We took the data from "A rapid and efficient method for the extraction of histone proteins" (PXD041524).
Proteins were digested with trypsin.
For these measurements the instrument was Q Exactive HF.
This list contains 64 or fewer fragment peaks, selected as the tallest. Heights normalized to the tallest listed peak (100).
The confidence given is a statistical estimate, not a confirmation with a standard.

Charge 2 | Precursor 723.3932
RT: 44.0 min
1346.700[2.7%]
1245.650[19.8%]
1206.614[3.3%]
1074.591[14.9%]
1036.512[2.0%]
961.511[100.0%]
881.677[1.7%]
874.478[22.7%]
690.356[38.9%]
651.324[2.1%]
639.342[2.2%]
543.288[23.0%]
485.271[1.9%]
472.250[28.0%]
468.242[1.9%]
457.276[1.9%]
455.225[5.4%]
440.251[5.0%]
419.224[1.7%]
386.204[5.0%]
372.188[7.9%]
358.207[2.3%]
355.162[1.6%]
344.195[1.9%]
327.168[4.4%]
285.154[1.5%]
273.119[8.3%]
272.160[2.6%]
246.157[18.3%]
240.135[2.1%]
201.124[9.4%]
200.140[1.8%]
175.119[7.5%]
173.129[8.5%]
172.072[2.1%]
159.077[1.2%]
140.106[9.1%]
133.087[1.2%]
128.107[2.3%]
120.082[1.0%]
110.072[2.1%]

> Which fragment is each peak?
mz,ion
175.119,y(1)
246.157,y(2)
472.250,y(4)
543.288,y(5)
690.356,y(6)
874.478,y(7)
961.511,y(8)
1074.591,y(9)
1245.650,y(11)
1346.700,y(12)
201.124,b(2)
372.188,b(4)
485.271,b(5)
455.225,y(4)-NH3
240.135,b(3)-H2O
355.162,b(4)-NH3
468.242,b(5)-NH3
173.129,a(2)
344.195,a(4)
457.276,a(5)
159.077,int(TG)
172.072,int(GN)
272.160,int(SK[Propionyl])
273.119,int(TGN)
285.154,int(GNI)
386.204,int(TGNI)
120.082,Imm-F

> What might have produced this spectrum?
VTGNISK[Propionyl]FAPEAR
Probability correct: 90%
Lower-ranked matches: -

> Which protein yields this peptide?
Acetolactate synthase catalytic subunit, mitochondrial (ILV2, P07342), residues 381 to 393.

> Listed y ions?
y1, y2, y4, y5, y6, y7, y8, y9, y11 and y12.

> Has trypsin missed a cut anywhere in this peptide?
The peptide contains none.